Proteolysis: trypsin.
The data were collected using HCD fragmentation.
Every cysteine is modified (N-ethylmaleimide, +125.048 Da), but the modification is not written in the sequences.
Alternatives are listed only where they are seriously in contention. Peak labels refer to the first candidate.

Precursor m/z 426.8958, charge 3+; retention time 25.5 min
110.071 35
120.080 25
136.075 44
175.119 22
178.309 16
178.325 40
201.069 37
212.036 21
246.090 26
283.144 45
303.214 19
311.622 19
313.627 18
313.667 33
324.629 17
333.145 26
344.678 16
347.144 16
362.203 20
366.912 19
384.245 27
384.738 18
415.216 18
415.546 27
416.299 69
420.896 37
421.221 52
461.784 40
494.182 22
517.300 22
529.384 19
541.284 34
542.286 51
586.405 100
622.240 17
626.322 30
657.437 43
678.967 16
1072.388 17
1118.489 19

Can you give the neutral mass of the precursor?
1277.666 Da, obtained as 3 × (m/z − 1.00728).

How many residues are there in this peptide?
Its length is 10 residues.

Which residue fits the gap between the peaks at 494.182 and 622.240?
Difference 128.058, in line with glutamine (Q) (residue mass 128.059).

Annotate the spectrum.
{"110.071": "Imm-H", "201.069": "a1", "303.214": "y2", "311.622": "b4^2+", "347.144": "b5^2+", "384.738": "y7-17^2+", "416.299": "y3", "420.896": "precursor-18^3+", "421.221": "precursor-17^3+", "461.784": "y8^2+", "494.182": "b3", "517.300": "y9-17^2+", "529.384": "y4", "586.405": "y5", "622.240": "b4", "657.437": "y6"}

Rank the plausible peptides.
{"CQHQAGLIRK": 0.99}

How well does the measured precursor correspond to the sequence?
Calculated m/z: 426.8960; error: -0.5 ppm.

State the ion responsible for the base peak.
The peak at m/z 586.405 is y5: the last 5 residues (GLIRK), charge 1+.